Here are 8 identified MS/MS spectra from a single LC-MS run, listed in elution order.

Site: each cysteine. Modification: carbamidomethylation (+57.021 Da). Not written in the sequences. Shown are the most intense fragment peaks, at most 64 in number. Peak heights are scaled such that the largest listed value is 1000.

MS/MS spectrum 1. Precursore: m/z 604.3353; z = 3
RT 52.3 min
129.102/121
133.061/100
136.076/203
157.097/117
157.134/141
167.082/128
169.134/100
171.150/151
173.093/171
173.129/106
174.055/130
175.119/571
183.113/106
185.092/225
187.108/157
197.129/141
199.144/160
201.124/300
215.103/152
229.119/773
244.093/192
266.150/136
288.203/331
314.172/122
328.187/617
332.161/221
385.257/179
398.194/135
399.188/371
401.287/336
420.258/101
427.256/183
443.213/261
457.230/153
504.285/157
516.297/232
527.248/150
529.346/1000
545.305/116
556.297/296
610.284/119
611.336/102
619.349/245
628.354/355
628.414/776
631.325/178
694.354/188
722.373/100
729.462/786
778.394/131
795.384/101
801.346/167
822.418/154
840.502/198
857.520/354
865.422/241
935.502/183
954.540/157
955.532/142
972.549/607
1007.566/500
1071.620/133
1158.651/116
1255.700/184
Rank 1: IDVVEPSVDQTVQILR (confidence 0.99)
PTMs: none
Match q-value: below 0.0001
Measured neutral mass: 1809.984 Da
Ion assignments:
129.102/121 = unassigned
133.061/100 = unassigned
136.076/203 = unassigned
157.097/117 = int(PS-CO)
157.134/141 = unassigned
167.082/128 = int(PS-H2O)
169.134/100 = unassigned
171.150/151 = int(VV-CO)
173.093/171 = unassigned
173.129/106 = unassigned
174.055/130 = unassigned
175.119/571 = y1
183.113/106 = unassigned
185.092/225 = int(PS)
187.108/157 = int(SV)
197.129/141 = unassigned
199.144/160 = int(VV)
201.124/300 = a2
215.103/152 = int(DV)
229.119/773 = b2
244.093/192 = int(DQ)
266.150/136 = unassigned
288.203/331 = y2
314.172/122 = int(DVV)
328.187/617 = b3
332.161/221 = unassigned
385.257/179 = unassigned
398.194/135 = unassigned
399.188/371 = int(PSVD)
401.287/336 = y3
420.258/101 = y7-H2O^2
427.256/183 = b4
443.213/261 = int(DVVE)
457.230/153 = unassigned
504.285/157 = unassigned
516.297/232 = unassigned
527.248/150 = int(PSVDQ)
529.346/1000 = y4
545.305/116 = unassigned
556.297/296 = b5
610.284/119 = unassigned
611.336/102 = unassigned
619.349/245 = y11-H2O^2
628.354/355 = y11^2
628.414/776 = y5
631.325/178 = unassigned
694.354/188 = unassigned
722.373/100 = b7-H2O
729.462/786 = y6
778.394/131 = unassigned
795.384/101 = unassigned
801.346/167 = unassigned
822.418/154 = unassigned
840.502/198 = y7-NH3
857.520/354 = y7
865.422/241 = unassigned
935.502/183 = unassigned
954.540/157 = y8-H2O
955.532/142 = unassigned
972.549/607 = y8
1007.566/500 = unassigned
1071.620/133 = y9
1158.651/116 = y10
1255.700/184 = y11

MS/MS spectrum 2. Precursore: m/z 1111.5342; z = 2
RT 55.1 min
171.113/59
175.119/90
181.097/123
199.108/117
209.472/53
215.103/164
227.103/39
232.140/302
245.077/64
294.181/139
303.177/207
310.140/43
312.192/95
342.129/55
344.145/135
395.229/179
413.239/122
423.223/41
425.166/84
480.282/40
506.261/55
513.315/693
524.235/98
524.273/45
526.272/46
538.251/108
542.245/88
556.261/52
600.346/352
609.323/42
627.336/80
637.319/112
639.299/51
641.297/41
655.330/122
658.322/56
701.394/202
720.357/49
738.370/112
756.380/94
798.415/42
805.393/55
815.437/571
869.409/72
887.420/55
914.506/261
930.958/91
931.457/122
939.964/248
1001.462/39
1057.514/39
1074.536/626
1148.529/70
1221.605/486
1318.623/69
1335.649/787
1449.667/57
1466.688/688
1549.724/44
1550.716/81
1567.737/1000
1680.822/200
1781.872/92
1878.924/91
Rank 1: VDEPTLTMNFCVNTSPLAGR (confidence 0.99)
PTMs: only the fixed ones
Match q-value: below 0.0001
Measured neutral mass: 2221.054 Da
Ion assignments:
171.113/59 = int(PT-CO)
175.119/90 = y1
181.097/123 = int(PT-H2O)
199.108/117 = int(PT)
209.472/53 = unassigned
215.103/164 = b2
227.103/39 = int(EP)
232.140/302 = y2
245.077/64 = int(DE)
294.181/139 = int(PTL-H2O)
303.177/207 = y3
310.140/43 = unassigned
312.192/95 = int(PTL)
342.129/55 = int(DEP)
344.145/135 = b3
395.229/179 = unassigned
413.239/122 = int(PTLT)
423.223/41 = unassigned
425.166/84 = unassigned
480.282/40 = unassigned
506.261/55 = unassigned
513.315/693 = y5
524.235/98 = b5-H2O
524.273/45 = unassigned
526.272/46 = unassigned
538.251/108 = unassigned
542.245/88 = b5
556.261/52 = unassigned
600.346/352 = y6
609.323/42 = unassigned
627.336/80 = a6
637.319/112 = b6-H2O
639.299/51 = unassigned
641.297/41 = unassigned
655.330/122 = b6
658.322/56 = int(PTLTMN)
701.394/202 = y7
720.357/49 = unassigned
738.370/112 = b7-H2O
756.380/94 = b7
798.415/42 = y8-NH3
805.393/55 = unassigned
815.437/571 = y8
869.409/72 = b8-H2O
887.420/55 = b8
914.506/261 = y9
930.958/91 = y17-H2O^2
931.457/122 = y17-NH3^2
939.964/248 = y17^2
1001.462/39 = b9
1057.514/39 = y10-NH3
1074.536/626 = y10
1148.529/70 = b10
1221.605/486 = y11
1318.623/69 = y12-NH3
1335.649/787 = y12
1449.667/57 = y13-NH3
1466.688/688 = y13
1549.724/44 = y14-H2O
1550.716/81 = y14-NH3
1567.737/1000 = y14
1680.822/200 = y15
1781.872/92 = y16
1878.924/91 = y17

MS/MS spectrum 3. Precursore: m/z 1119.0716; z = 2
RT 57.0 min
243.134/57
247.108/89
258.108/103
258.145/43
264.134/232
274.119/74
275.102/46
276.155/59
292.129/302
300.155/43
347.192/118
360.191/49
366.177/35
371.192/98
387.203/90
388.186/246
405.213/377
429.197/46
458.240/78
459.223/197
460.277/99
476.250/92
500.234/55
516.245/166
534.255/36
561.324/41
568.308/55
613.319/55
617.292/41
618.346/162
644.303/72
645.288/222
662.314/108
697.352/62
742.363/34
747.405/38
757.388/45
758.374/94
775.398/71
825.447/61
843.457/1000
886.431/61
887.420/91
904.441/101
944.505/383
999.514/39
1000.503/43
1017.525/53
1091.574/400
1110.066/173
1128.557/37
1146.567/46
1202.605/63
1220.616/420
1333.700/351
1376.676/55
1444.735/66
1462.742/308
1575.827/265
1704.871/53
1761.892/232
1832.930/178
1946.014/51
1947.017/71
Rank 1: QYLAGELELEFTPQGTLAEK (confidence 0.99)
PTMs: none
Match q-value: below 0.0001
Measured neutral mass: 2236.129 Da
Ion assignments:
243.134/57 = int(EL)
247.108/89 = unassigned
258.108/103 = int(AGE)
258.145/43 = y2-H2O
264.134/232 = a2
274.119/74 = b2-H2O
275.102/46 = b2-NH3
276.155/59 = y2
292.129/302 = b2
300.155/43 = int(GEL)
347.192/118 = y3
360.191/49 = unassigned
366.177/35 = unassigned
371.192/98 = int(LAGE)
387.203/90 = b3-H2O
388.186/246 = b3-NH3
405.213/377 = b3
429.197/46 = int(GELE)
458.240/78 = b4-H2O
459.223/197 = b4-NH3
460.277/99 = y4
476.250/92 = b4
500.234/55 = unassigned
516.245/166 = b5-NH3
534.255/36 = unassigned
561.324/41 = y5
568.308/55 = int(PQGTLA)
613.319/55 = unassigned
617.292/41 = unassigned
618.346/162 = y6
644.303/72 = b6-H2O
645.288/222 = b6-NH3
662.314/108 = b6
697.352/62 = unassigned
742.363/34 = unassigned
747.405/38 = a7
757.388/45 = b7-H2O
758.374/94 = b7-NH3
775.398/71 = b7
825.447/61 = y8-H2O
843.457/1000 = y8
886.431/61 = b8-H2O
887.420/91 = b8-NH3
904.441/101 = b8
944.505/383 = y9
999.514/39 = b9-H2O
1000.503/43 = b9-NH3
1017.525/53 = b9
1091.574/400 = y10
1110.066/173 = parent-H2O^2
1128.557/37 = b10-H2O
1146.567/46 = b10
1202.605/63 = y11-H2O
1220.616/420 = y11
1333.700/351 = y12
1376.676/55 = b12-H2O
1444.735/66 = y13-H2O
1462.742/308 = y13
1575.827/265 = y14
1704.871/53 = y15
1761.892/232 = y16
1832.930/178 = y17
1946.014/51 = y18
1947.017/71 = y18 iso1

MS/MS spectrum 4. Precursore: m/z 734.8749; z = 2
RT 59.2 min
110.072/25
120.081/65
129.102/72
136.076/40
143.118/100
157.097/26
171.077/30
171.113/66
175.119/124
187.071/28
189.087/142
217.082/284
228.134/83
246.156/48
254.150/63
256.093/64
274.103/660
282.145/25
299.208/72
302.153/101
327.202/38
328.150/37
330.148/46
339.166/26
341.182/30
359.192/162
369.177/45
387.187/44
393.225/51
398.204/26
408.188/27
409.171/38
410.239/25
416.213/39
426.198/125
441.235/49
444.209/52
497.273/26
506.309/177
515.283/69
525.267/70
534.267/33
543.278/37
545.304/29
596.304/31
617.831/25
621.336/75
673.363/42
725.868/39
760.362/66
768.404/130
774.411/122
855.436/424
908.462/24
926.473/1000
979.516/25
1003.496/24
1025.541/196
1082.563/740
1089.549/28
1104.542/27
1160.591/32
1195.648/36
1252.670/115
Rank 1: SEGLGVASFDLFAR (confidence 0.99)
PTMs: none
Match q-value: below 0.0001
Measured neutral mass: 1467.735 Da
Ion assignments:
110.072/25 = unassigned
120.081/65 = immonium F
129.102/72 = int(GV-CO)
136.076/40 = unassigned
143.118/100 = int(GL-CO)
157.097/26 = int(GV)
171.077/30 = unassigned
171.113/66 = int(GL)
175.119/124 = y1
187.071/28 = int(EG)
189.087/142 = a2
217.082/284 = b2
228.134/83 = int(GLG)
246.156/48 = y2
254.150/63 = unassigned
256.093/64 = b3-H2O
274.103/660 = b3
282.145/25 = unassigned
299.208/72 = unassigned
302.153/101 = unassigned
327.202/38 = int(GLGV)
328.150/37 = unassigned
330.148/46 = unassigned
339.166/26 = unassigned
341.182/30 = unassigned
359.192/162 = a4
369.177/45 = b4-H2O
387.187/44 = b4
393.225/51 = y3
398.204/26 = unassigned
408.188/27 = unassigned
409.171/38 = unassigned
410.239/25 = unassigned
416.213/39 = a5
426.198/125 = b5-H2O
441.235/49 = unassigned
444.209/52 = b5
497.273/26 = unassigned
506.309/177 = y4
515.283/69 = a6
525.267/70 = b6-H2O
534.267/33 = unassigned
543.278/37 = b6
545.304/29 = unassigned
596.304/31 = b7-H2O
617.831/25 = y12-H2O^2
621.336/75 = y5
673.363/42 = unassigned
725.868/39 = parent-H2O^2
760.362/66 = unassigned
768.404/130 = y6
774.411/122 = unassigned
855.436/424 = y7
908.462/24 = y8-H2O
926.473/1000 = y8
979.516/25 = unassigned
1003.496/24 = unassigned
1025.541/196 = y9
1082.563/740 = y10
1089.549/28 = unassigned
1104.542/27 = unassigned
1160.591/32 = unassigned
1195.648/36 = y11
1252.670/115 = y12

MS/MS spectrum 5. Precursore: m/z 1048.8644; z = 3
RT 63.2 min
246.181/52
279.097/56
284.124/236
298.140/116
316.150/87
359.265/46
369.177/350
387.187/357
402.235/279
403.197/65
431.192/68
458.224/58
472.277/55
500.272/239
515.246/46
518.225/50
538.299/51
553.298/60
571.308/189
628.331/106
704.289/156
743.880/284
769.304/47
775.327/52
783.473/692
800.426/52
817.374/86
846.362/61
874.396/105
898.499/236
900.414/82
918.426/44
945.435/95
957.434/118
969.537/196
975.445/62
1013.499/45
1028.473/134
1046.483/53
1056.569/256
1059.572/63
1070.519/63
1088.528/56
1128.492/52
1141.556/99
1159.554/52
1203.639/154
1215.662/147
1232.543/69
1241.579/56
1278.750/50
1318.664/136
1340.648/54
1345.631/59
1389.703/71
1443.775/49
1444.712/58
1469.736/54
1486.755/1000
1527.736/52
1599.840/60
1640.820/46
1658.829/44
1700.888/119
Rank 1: DVTAIAGPSSEGM[+15.9949]LVTLPADFSADPANAALVK (confidence 0.99)
PTMs: oxidation on M13
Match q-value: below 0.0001
Measured neutral mass: 3143.571 Da
Ion assignments:
246.181/52 = y2
279.097/56 = unassigned
284.124/236 = int(PAD)
298.140/116 = b3-H2O
316.150/87 = b3
359.265/46 = y3
369.177/350 = b4-H2O
387.187/357 = b4
402.235/279 = unassigned
403.197/65 = unassigned
431.192/68 = int(PADF)
458.224/58 = unassigned
472.277/55 = a5
500.272/239 = b5
515.246/46 = unassigned
518.225/50 = int(PADFS)
538.299/51 = int(PANAAL)
553.298/60 = b6-H2O
571.308/189 = b6
628.331/106 = b7
704.289/156 = unassigned
743.880/284 = y15^2
769.304/47 = unassigned
775.327/52 = unassigned
783.473/692 = y8
800.426/52 = y16^2
817.374/86 = unassigned
846.362/61 = unassigned
874.396/105 = unassigned
898.499/236 = y9
900.414/82 = unassigned
918.426/44 = unassigned
945.435/95 = unassigned
957.434/118 = unassigned
969.537/196 = y10
975.445/62 = unassigned
1013.499/45 = unassigned
1028.473/134 = unassigned
1046.483/53 = unassigned
1056.569/256 = y11
1059.572/63 = unassigned
1070.519/63 = unassigned
1088.528/56 = unassigned
1128.492/52 = unassigned
1141.556/99 = unassigned
1159.554/52 = unassigned
1203.639/154 = y12
1215.662/147 = unassigned
1232.543/69 = b13
1241.579/56 = unassigned
1278.750/50 = unassigned
1318.664/136 = y13
1340.648/54 = unassigned
1345.631/59 = b14
1389.703/71 = y14
1443.775/49 = unassigned
1444.712/58 = b15
1469.736/54 = y15-NH3
1486.755/1000 = y15
1527.736/52 = b16-H2O
1599.840/60 = y16
1640.820/46 = b17-H2O
1658.829/44 = b17
1700.888/119 = y17

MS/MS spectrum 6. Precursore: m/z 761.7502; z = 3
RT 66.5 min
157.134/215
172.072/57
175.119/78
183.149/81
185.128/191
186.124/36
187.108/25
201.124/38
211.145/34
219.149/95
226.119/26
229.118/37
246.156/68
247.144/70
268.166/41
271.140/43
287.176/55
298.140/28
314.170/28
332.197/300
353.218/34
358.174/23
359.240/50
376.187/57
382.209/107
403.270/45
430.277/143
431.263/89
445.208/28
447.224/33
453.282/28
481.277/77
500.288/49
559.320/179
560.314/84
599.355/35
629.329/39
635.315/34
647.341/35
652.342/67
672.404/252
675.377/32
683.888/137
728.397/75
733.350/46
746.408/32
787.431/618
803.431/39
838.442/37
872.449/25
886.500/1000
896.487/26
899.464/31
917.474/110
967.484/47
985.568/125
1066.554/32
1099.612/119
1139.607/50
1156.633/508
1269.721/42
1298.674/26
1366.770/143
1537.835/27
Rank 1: AIFVESVGNPLGNVVDIEAIAR (confidence 0.99)
PTMs: none
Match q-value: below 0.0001
Measured neutral mass: 2282.229 Da
Ion assignments:
157.134/215 = a2
172.072/57 = int(GN)
175.119/78 = y1
183.149/81 = int(PL-CO)
185.128/191 = b2
186.124/36 = unassigned
187.108/25 = int(SV)
201.124/38 = int(VE-CO)
211.145/34 = int(PL)
219.149/95 = int(FV-CO)
226.119/26 = unassigned
229.118/37 = int(VE)
246.156/68 = y2
247.144/70 = int(FV)
268.166/41 = int(PLG)
271.140/43 = int(VGN)
287.176/55 = unassigned
298.140/28 = unassigned
314.170/28 = int(VVD)
332.197/300 = b3
353.218/34 = unassigned
358.174/23 = int(SVGN)
359.240/50 = y3
376.187/57 = int(FVE)
382.209/107 = int(GNPL)
403.270/45 = a4
430.277/143 = y4
431.263/89 = b4
445.208/28 = unassigned
447.224/33 = unassigned
453.282/28 = unassigned
481.277/77 = int(PLGNV)
500.288/49 = unassigned
559.320/179 = y5
560.314/84 = b5
599.355/35 = unassigned
629.329/39 = b6-H2O
635.315/34 = unassigned
647.341/35 = b6
652.342/67 = unassigned
672.404/252 = y6
675.377/32 = y13-NH3^2
683.888/137 = y13^2
728.397/75 = b7-H2O
733.350/46 = unassigned
746.408/32 = b7
787.431/618 = y7
803.431/39 = b8
838.442/37 = unassigned
872.449/25 = unassigned
886.500/1000 = y8
896.487/26 = unassigned
899.464/31 = b9-H2O
917.474/110 = b9
967.484/47 = unassigned
985.568/125 = y9
1066.554/32 = unassigned
1099.612/119 = y10
1139.607/50 = y11-NH3
1156.633/508 = y11
1269.721/42 = y12
1298.674/26 = b13
1366.770/143 = y13
1537.835/27 = y15

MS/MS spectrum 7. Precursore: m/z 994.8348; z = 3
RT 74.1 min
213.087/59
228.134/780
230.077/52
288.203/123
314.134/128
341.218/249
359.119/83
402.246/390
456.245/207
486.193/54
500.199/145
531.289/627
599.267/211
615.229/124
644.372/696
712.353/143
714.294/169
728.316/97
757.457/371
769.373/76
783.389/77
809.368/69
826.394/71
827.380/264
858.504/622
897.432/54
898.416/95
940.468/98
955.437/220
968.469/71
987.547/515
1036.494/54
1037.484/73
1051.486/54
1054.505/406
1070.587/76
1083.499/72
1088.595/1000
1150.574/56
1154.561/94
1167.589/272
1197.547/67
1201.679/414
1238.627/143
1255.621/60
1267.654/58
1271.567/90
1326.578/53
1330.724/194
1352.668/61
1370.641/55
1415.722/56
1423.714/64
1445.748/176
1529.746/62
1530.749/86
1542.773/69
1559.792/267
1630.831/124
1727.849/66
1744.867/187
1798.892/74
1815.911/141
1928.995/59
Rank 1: NIIDPDTGEVIANANDELTETLLENLR (confidence 0.99)
PTMs: none
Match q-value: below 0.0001
Measured neutral mass: 2981.483 Da
Ion assignments:
213.087/59 = int(DP)
228.134/780 = b2
230.077/52 = int(ND)
288.203/123 = y2
314.134/128 = int(PDT)
341.218/249 = b3
359.119/83 = int(NDE)
402.246/390 = y3
456.245/207 = b4
486.193/54 = unassigned
500.199/145 = int(PDTGE)
531.289/627 = y4
599.267/211 = int(PDTGEV)
615.229/124 = unassigned
644.372/696 = y5
712.353/143 = unassigned
714.294/169 = unassigned
728.316/97 = unassigned
757.457/371 = y6
769.373/76 = b7
783.389/77 = unassigned
809.368/69 = b8-NH3
826.394/71 = b8
827.380/264 = unassigned
858.504/622 = y7
897.432/54 = unassigned
898.416/95 = unassigned
940.468/98 = unassigned
955.437/220 = b9
968.469/71 = unassigned
987.547/515 = y8
1036.494/54 = b10-H2O
1037.484/73 = b10-NH3
1051.486/54 = unassigned
1054.505/406 = b10
1070.587/76 = y9-H2O
1083.499/72 = unassigned
1088.595/1000 = y9
1150.574/56 = unassigned
1154.561/94 = unassigned
1167.589/272 = b11
1197.547/67 = unassigned
1201.679/414 = y10
1238.627/143 = b12
1255.621/60 = y23-NH3^2
1267.654/58 = unassigned
1271.567/90 = unassigned
1326.578/53 = unassigned
1330.724/194 = y11
1352.668/61 = b13
1370.641/55 = unassigned
1415.722/56 = unassigned
1423.714/64 = b14
1445.748/176 = y12
1529.746/62 = unassigned
1530.749/86 = unassigned
1542.773/69 = y13-NH3
1559.792/267 = y13
1630.831/124 = y14
1727.849/66 = y15-NH3
1744.867/187 = y15
1798.892/74 = y16-NH3
1815.911/141 = y16
1928.995/59 = y17

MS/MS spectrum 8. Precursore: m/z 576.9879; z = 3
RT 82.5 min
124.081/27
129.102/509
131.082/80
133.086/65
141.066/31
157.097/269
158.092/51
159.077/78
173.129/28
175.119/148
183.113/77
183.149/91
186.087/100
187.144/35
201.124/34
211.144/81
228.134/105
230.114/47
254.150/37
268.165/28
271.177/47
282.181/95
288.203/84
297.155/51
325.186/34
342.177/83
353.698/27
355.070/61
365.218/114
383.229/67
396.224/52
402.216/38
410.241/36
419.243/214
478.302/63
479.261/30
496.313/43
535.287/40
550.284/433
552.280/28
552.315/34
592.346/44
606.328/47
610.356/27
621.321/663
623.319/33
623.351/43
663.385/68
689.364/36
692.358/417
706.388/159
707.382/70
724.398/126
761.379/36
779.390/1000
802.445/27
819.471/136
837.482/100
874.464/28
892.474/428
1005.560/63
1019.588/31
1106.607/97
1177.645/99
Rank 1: GVANPLATILSAAMMLR (confidence 0.99)
PTMs: none
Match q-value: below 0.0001
Measured neutral mass: 1727.942 Da
Ion assignments:
124.081/27 = unassigned
129.102/509 = a2
131.082/80 = int(SA-CO)
133.086/65 = unassigned
141.066/31 = int(SA-H2O)
157.097/269 = b2
158.092/51 = y1-NH3
159.077/78 = int(SA)
173.129/28 = int(LS-CO)
175.119/148 = y1
183.113/77 = int(LS-H2O)
183.149/91 = int(PL-CO)
186.087/100 = int(AN)
187.144/35 = unassigned
201.124/34 = int(LS)
211.144/81 = int(PL)
228.134/105 = b3
230.114/47 = int(SAA)
254.150/37 = unassigned
268.165/28 = unassigned
271.177/47 = y2-NH3
282.181/95 = int(PLA)
288.203/84 = y2
297.155/51 = unassigned
325.186/34 = int(NPL)
342.177/83 = b4
353.698/27 = unassigned
355.070/61 = unassigned
365.218/114 = unassigned
383.229/67 = int(PLAT)
396.224/52 = int(ANPL)
402.216/38 = y3-NH3
410.241/36 = unassigned
419.243/214 = y3
478.302/63 = unassigned
479.261/30 = unassigned
496.313/43 = int(PLATI)
535.287/40 = b6-NH3
550.284/433 = y4
552.280/28 = unassigned
552.315/34 = b6
592.346/44 = unassigned
606.328/47 = b7-NH3
610.356/27 = unassigned
621.321/663 = y5
623.319/33 = unassigned
623.351/43 = b7
663.385/68 = unassigned
689.364/36 = unassigned
692.358/417 = y6
706.388/159 = b8-H2O
707.382/70 = unassigned
724.398/126 = b8
761.379/36 = y7-H2O
779.390/1000 = y7
802.445/27 = unassigned
819.471/136 = b9-H2O
837.482/100 = b9
874.464/28 = y8-H2O
892.474/428 = y8
1005.560/63 = y9
1019.588/31 = b11-H2O
1106.607/97 = y10
1177.645/99 = y11

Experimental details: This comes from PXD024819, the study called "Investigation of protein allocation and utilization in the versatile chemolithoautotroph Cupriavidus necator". Sampled organism(s): Cupriavidus necator H16. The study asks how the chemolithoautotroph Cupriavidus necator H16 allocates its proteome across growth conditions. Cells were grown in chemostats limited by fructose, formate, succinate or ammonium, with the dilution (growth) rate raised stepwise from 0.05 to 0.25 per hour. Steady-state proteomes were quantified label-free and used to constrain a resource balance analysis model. Recorded for this sample: strain: H16 (DSM 428); genome: GCA_000009285.2; material: whole cells; setting: chemostat steady state; medium: minimal medium, ammonium limitation (fructose carbon source); dilution rate: 0.25 per hour. Cleaved with trypsin. MS instrument: Q Exactive HF | fragmentation: HCD.